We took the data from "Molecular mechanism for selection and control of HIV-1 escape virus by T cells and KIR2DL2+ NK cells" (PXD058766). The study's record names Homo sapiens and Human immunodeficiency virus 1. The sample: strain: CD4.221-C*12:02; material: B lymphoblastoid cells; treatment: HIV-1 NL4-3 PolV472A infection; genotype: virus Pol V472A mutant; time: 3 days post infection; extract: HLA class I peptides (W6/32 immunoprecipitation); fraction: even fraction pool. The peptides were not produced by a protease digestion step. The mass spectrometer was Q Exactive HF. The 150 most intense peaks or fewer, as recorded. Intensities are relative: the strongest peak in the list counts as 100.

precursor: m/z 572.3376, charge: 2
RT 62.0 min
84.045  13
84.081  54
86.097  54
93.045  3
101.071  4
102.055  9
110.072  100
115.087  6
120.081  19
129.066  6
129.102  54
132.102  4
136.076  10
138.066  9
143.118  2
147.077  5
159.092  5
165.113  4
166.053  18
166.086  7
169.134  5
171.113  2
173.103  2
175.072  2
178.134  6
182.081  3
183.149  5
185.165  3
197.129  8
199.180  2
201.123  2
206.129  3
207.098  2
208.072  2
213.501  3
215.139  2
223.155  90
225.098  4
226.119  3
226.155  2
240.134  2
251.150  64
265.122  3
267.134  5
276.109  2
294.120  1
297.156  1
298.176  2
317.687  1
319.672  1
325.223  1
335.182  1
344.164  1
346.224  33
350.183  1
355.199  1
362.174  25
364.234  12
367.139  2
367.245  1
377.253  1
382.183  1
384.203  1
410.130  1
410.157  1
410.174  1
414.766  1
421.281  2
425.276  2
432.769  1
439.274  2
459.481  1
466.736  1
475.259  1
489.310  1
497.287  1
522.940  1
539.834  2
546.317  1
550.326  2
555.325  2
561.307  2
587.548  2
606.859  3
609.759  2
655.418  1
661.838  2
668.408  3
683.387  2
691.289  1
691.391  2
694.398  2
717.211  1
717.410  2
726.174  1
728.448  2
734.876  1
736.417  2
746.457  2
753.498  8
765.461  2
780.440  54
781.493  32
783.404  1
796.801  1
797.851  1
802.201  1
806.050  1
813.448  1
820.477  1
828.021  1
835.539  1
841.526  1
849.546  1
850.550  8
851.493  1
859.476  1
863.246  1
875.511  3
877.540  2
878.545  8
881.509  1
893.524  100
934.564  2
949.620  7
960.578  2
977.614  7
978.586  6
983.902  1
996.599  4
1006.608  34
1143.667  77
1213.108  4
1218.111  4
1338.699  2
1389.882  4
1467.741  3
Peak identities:
- y1, 166.086
- y2, 267.134
- y5, 683.387
- y6, 780.440
- y7, 893.524
- y8, 1006.608
- b2, 251.150
- b3, 364.234
- b7, 877.540
- b7^2+, 439.274
- b8, 978.586
- y7-H2O, 875.511
- b3-H2O, 346.224
- b8-H2O, 960.578
- a2, 223.155
- a7, 849.546
- parent, 1143.667
- internal LT-H2O, 197.129
- internal LT, 215.139
- internal IPR, 367.245
- imm L/I, 86.097
- imm H, 110.072
- imm F, 120.081
Sequence: HIIPRFLTF (0.99)
Mods: none; Matched intensity: 60%; Bonds covered: 6 of 8; Protein match: Transformation/transcription domain-associated protein (TRRAP, Q9Y4A5); Protein positions: 64-72; Protein's organism: Homo sapiens